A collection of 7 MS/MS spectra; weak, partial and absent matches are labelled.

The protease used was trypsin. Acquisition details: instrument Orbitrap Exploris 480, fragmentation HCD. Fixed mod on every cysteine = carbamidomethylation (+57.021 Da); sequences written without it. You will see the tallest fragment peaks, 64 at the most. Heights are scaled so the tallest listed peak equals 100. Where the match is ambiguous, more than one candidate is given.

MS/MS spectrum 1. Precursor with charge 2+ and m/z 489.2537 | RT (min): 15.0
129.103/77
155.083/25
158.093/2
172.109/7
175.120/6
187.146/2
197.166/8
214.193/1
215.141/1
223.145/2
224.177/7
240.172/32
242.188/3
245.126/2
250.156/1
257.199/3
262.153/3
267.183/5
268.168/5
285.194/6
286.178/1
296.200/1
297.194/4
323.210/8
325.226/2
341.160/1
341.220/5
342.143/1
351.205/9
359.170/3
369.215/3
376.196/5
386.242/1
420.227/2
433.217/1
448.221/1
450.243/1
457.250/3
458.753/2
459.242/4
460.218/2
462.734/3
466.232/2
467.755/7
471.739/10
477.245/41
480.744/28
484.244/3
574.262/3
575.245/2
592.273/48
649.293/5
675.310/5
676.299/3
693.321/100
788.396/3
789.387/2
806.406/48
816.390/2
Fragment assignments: 175.120: y1 | 262.153: y2 | 376.196: y3 | 477.245: y4 | 592.273: y5 | 693.321: y6 | 806.406: y7 | 172.109: b1 | 285.194: b2 | 386.242: b3 | 158.093: y1-NH3 | 245.126: y2-NH3 | 359.170: y3-NH3 | 460.218: y4-NH3 | 574.262: y5-H2O | 575.245: y5-NH3 | 675.310: y6-H2O | 676.299: y6-NH3 | 788.396: y7-H2O | 789.387: y7-NH3 | 267.183: b2-H2O | 268.168: b2-NH3 | 369.215: b3-NH3 | 484.244: b4-NH3 | 257.199: a2 | 480.744: precursor-NH3²⁺ | 187.146: int IT-CO | 215.141: int IT
Candidate peptides:
* (+43.01)-KITDTNSR (0.90)

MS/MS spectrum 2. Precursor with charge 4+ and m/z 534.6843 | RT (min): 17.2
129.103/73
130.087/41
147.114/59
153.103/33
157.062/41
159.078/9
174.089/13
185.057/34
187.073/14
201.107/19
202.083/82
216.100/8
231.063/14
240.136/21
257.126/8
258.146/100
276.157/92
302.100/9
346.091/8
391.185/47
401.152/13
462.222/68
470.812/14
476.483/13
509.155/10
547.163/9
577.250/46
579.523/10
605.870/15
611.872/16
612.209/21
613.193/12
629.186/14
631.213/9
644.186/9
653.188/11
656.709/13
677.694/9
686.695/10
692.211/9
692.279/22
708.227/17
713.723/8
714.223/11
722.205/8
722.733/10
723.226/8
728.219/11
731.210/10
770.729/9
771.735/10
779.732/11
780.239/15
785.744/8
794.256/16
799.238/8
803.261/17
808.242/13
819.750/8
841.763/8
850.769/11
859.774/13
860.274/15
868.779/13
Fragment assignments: 147.114: y1 | 276.157: y2 | 391.185: y3 | 462.222: y4 | 577.250: y5 | 692.279: y6 | 653.188: y11²⁺ | 803.261: y14²⁺ | 868.779: y15²⁺ | 579.523: y15³⁺ | 611.872: y16³⁺ | 202.083: b2 | 722.733: b13²⁺ | 780.239: b14²⁺ | 129.103: y1-H2O | 130.087: y1-NH3 | 258.146: y2-H2O | 644.186: y11-H2O²⁺ | 708.227: y12-H2O²⁺ | 794.256: y14-H2O²⁺ | 859.774: y15-H2O²⁺ | 185.057: b2-NH3 | 656.709: b12-NH3²⁺ | 713.723: b13-H2O²⁺ | 714.223: b13-NH3²⁺ | 771.735: b14-NH3²⁺ | 174.089: a2 | 159.078: int DA-CO | 187.073: int DA | 216.100: int NT | 231.063: int DD | 302.100: int DDA | 346.091: int DDD | 401.152: int PMGD | 612.209: y16³⁺ isotope | 860.274: y15-H2O²⁺ isotope
Candidate peptides:
* SNTPMGDKDDDDDDDADEK with a calcium ion in place of two protons (+37.947 Da); the site is not settled (0.90)

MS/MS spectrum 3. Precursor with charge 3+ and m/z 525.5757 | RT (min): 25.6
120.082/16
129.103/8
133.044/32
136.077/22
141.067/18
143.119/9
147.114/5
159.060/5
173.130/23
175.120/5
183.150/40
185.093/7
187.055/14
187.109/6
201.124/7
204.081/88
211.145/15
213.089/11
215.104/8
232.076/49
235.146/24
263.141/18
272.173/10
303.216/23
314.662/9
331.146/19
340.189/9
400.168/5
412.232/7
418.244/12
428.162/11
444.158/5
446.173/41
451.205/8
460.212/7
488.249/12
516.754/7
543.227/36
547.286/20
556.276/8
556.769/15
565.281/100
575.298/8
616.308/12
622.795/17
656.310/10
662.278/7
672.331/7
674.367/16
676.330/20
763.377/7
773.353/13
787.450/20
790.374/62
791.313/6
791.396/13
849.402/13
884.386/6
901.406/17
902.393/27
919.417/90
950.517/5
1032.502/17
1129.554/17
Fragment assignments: 147.114: y1 | 303.216: y2 | 418.244: y3 | 547.286: y4 | 676.330: y5 | 790.374: y6 | 919.417: y7 | 460.212: y7²⁺ | 1032.502: y8 | 516.754: y8²⁺ | 1129.554: y9 | 565.281: y9²⁺ | 622.795: y10²⁺ | 672.331: y11²⁺ | 232.076: b2 | 331.146: b3 | 446.173: b4 | 543.227: b5 | 656.310: b6 | 129.103: y1-H2O | 773.353: y6-NH3 | 901.406: y7-H2O | 902.393: y7-NH3 | 451.205: y7-H2O²⁺ | 556.276: y9-H2O²⁺ | 556.769: y9-NH3²⁺ | 428.162: b4-H2O | 133.044: a1 | 204.081: a2 | 183.150: int PI-CO | 185.093: int DP-CO | 187.109: int VD-CO | 211.145: int PI | 213.089: int DP | 215.104: int VD | 340.189: int PIE
Candidate peptides:
* CAVDPIENEEDRK (0.99)

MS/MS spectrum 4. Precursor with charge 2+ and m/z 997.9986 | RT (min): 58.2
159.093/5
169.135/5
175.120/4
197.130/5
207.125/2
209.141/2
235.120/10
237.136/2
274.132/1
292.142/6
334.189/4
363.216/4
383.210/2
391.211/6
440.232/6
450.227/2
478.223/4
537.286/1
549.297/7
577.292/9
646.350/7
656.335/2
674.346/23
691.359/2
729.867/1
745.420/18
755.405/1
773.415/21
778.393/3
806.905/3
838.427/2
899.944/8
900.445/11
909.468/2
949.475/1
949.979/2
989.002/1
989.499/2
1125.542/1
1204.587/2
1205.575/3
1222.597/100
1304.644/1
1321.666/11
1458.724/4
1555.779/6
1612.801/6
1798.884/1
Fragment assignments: 175.120: y1 | 691.359: y6 | 838.427: y7 | 909.468: y8 | 1125.542: y10 | 1222.597: y11 | 1321.666: y12 | 1458.724: y13 | 729.867: y13²⁺ | 1555.779: y14 | 778.393: y14²⁺ | 1612.801: y15 | 806.905: y15²⁺ | 1798.884: y16 | 899.944: y16²⁺ | 949.475: y17²⁺ | 197.130: b2 | 383.210: b3 | 440.232: b4 | 537.286: b5 | 674.346: b6 | 773.415: b7 | 1304.644: b12 | 1204.587: y11-H2O | 1205.575: y11-NH3 | 656.335: b6-H2O | 755.405: b7-H2O | 169.135: a2 | 646.350: a6 | 745.420: a7 | 989.002: precursor-H2O²⁺ | 989.499: precursor-NH3²⁺ | 207.125: int PH-CO | 209.141: int HV-CO | 235.120: int PH | 237.136: int HV | 292.142: int GPH | 334.189: int PHV | 391.211: int GPHV | 478.223: int WGPH | 159.093: W immonium | 900.445: y16²⁺ isotope | 949.979: y17²⁺ isotope
Candidate peptides:
* PVWGPHVPESAFATCLAR (0.99)

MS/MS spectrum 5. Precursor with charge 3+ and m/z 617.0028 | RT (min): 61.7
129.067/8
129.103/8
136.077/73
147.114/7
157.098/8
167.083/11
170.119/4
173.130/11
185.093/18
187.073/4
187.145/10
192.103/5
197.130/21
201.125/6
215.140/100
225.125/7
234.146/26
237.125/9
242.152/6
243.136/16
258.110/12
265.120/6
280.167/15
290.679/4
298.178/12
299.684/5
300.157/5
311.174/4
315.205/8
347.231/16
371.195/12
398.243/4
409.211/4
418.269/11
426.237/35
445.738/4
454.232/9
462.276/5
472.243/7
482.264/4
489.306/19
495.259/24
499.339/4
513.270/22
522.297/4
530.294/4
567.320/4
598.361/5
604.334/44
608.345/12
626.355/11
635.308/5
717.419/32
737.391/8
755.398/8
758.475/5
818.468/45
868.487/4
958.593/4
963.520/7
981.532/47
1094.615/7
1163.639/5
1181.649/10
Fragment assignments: 147.114: y1 | 234.146: y2 | 347.231: y3 | 418.269: y4 | 489.306: y5 | 604.334: y6 | 717.419: y7 | 818.468: y8 | 981.532: y9 | 1094.615: y10 | 1181.649: y11 | 243.136: b2 | 755.398: b7 | 868.487: b8 | 129.103: y1-H2O | 201.125: y4-NH3²⁺ | 963.520: y9-H2O | 482.264: y9-H2O²⁺ | 1163.639: y11-H2O | 225.125: b2-H2O | 409.211: b4-H2O | 522.297: b5-H2O | 737.391: b7-H2O | 215.140: a2 | 157.098: int PS-CO | 167.083: int PS-H2O | 185.093: int PS | 187.073: int DA | 237.125: int YT-CO | 242.152: int LQ | 258.110: int DAA | 265.120: int YT | 280.167: int IPS-H2O | 298.178: int IPS | 300.157: int LDA | 371.195: int LDAA | 426.237: int PSLQ | 513.270: int PSLQS | 626.355: int PSLQSI | 136.077: Y immonium
Candidate peptides:
* EIPSLQSIYTLDAAISK (0.99)

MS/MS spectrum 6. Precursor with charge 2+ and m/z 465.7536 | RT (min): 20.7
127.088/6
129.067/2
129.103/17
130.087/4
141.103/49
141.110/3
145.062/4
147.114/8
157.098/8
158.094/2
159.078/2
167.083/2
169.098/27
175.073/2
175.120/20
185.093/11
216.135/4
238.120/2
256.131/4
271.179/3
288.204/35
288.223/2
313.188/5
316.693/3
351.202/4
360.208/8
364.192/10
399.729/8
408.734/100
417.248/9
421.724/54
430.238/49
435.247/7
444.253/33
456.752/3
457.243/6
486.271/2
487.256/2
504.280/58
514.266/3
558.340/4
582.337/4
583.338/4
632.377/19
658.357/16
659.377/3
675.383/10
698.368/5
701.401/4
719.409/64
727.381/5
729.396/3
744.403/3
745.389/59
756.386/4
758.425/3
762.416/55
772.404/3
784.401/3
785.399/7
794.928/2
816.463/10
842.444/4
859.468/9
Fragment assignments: 175.120: y1 | 288.204: y2 | 417.248: y3 | 504.280: y4 | 675.383: y5 | 762.416: y6 | 859.468: y7 | 430.238: y7²⁺ | 169.098: b2 | 256.131: b3 | 514.266: b5 | 756.386: b7 | 158.094: y1-NH3 | 271.179: y2-NH3 | 486.271: y4-H2O | 487.256: y4-NH3 | 658.357: y5-NH3 | 744.403: y6-H2O | 745.389: y6-NH3 | 842.444: y7-NH3 | 421.724: y7-NH3²⁺ | 238.120: b3-H2O | 141.103: a2 | 456.752: precursor-H2O²⁺ | 457.243: precursor-NH3²⁺ | 157.098: int PS-CO | 167.083: int PS-H2O | 185.093: int PS
Candidate peptides:
* APSK(+43.01)SELR (0.85)
* anything else (0.15)

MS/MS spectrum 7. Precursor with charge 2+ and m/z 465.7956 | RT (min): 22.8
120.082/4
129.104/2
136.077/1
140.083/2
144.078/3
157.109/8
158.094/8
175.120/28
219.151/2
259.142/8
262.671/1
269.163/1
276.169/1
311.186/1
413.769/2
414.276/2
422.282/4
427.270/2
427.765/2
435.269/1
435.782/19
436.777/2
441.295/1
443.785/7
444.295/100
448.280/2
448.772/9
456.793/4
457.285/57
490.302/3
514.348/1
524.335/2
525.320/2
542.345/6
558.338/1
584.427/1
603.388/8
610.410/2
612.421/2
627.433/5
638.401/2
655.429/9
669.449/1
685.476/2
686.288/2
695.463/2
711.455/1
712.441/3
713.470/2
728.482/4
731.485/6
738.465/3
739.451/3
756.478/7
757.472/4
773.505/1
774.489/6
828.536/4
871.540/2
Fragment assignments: 175.120: y1 | 276.169: y2 | 490.302: y4 | 603.388: y5 | 774.489: y6 | 441.295: b3 | 542.345: b4 | 655.429: b5 | 756.478: b6 | 157.109: y1-H2O | 158.094: y1-NH3 | 259.142: y2-NH3 | 311.186: b2-NH3 | 524.335: b4-H2O | 525.320: b4-NH3 | 262.671: b4-H2O²⁺ | 638.401: b5-NH3 | 738.465: b6-H2O | 739.451: b6-NH3 | 514.348: a4 | 627.433: a5 | 728.482: a6 | 456.793: precursor-H2O²⁺ | 457.285: precursor-NH3²⁺
Candidate peptides:
* RK(+43.01)LTLTR (0.75)
* (+43.01)-RKLTLTR (0.15)
These differ only in where the modification sits.